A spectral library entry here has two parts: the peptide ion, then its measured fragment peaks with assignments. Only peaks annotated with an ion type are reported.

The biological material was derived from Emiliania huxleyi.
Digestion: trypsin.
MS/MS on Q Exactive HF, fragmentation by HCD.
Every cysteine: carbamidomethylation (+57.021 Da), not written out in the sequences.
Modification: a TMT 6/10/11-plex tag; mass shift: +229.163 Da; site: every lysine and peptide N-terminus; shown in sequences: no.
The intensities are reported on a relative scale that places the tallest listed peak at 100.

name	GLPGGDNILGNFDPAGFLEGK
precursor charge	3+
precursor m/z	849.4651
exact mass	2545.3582
Ion m/z	Int.	Annotation
120.081	54.8	Imm-F
141.102	36.5	int(PA-CO)
143.118	6.9	int(LG-CO)
155.082	8.3	int(PG)
169.097	48.1	int(PA)
171.113	6.6	int(LG)
172.072	14.9	int(GN)
183.149	9.9	int(LP-CO)
185.092	8.0	int(DP-CO)
211.144	6.2	int(LP)
213.087	7.9	int(DP)
226.119	39.4	int(PAG)
230.078	7.1	int(DN)
230.171	85.3	cleaved tag
234.124	5.8	int(NF-CO)
259.197	9.5	a1
262.119	7.1	int(NF)
284.124	7.2	int(DPA)
285.156	8.8	int(LGN)
287.192	34.2	b1
327.130	11.5	int(PGGD)
372.281	39.2	a2
373.187	10.3	int(PAGF)
376.276	45.1	y1
400.276	88.1	b2
433.298	100.0	y2
441.173	12.2	int(PGGDN)
544.331	9.6	y3-H2O
554.350	16.3	b4
562.340	53.1	y3
611.373	7.4	b5
675.424	36.5	y4
726.399	19.6	b6
822.493	5.8	y5
840.442	59.4	b7
879.514	14.1	y6
925.532	9.2	a8
953.527	19.1	b8
1047.604	13.9	y8
Probability correct: 0.99